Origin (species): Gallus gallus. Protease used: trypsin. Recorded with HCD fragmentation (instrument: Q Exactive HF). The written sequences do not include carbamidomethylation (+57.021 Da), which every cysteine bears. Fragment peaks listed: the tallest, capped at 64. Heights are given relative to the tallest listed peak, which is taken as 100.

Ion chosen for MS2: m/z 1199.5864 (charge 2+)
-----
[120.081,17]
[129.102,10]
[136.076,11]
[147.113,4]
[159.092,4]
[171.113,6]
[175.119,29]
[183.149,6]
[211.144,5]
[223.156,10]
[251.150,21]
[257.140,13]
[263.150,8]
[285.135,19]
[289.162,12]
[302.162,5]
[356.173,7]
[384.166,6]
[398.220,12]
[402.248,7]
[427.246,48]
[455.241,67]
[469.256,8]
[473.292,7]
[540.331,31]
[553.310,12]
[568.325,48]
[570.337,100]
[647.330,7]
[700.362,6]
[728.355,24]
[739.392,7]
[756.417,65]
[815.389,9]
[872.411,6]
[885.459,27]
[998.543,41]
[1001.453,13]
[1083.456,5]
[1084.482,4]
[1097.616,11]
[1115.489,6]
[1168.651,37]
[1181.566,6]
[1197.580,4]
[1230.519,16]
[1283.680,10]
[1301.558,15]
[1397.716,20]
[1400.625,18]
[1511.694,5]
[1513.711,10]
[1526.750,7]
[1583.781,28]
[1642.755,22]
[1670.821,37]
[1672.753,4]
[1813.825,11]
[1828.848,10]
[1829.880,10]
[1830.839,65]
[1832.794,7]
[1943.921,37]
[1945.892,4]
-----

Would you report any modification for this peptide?
No, there is none to report.

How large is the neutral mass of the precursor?
With 1.00728 as the proton mass, (m/z − 1.00728) × 2 = 2397.158 Da.

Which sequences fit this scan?
VAFHLCSGENDAVLEWPALNR (0.99)

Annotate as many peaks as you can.
175.119 (y1) | 289.162 (y2) | 402.248 (y3) | 570.337 (y5) | 756.417 (y6) | 885.459 (y7) | 998.543 (y8) | 1097.616 (y9) | 1168.651 (y10) | 1283.680 (y11) | 1397.716 (y12) | 1526.750 (y13) | 1583.781 (y14) | 1670.821 (y15) | 1830.839 (y16) | 1943.921 (y17) | 171.113 (b2) | 455.241 (b4) | 568.325 (b5) | 728.355 (b6) | 815.389 (b7) | 872.411 (b8) | 1001.453 (b9) | 1115.489 (b10) | 1230.519 (b11) | 1301.558 (b12) | 1400.625 (b13) | 1513.711 (b14) | 1642.755 (b15) | 1828.848 (b16) | 553.310 (y5-NH3) | 739.392 (y6-NH3) | 1813.825 (y16-NH3) | 427.246 (a4) | 540.331 (a5) | 700.362 (a6) | 223.156 (int HL-CO) | 251.150 (int HL) | 257.140 (int FH-CO) | 285.135 (int FH) | 356.173 (int AFH) | 398.220 (int FHL) | 469.256 (int AFHL) | 120.081 (immonium F) | 159.092 (immonium W)

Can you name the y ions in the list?
y1, y2, y3, y5, y6, y7, y8, y9, y10, y11, y12, y13, y14, y15, y16 and y17.

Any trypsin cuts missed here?
No missed cleavages.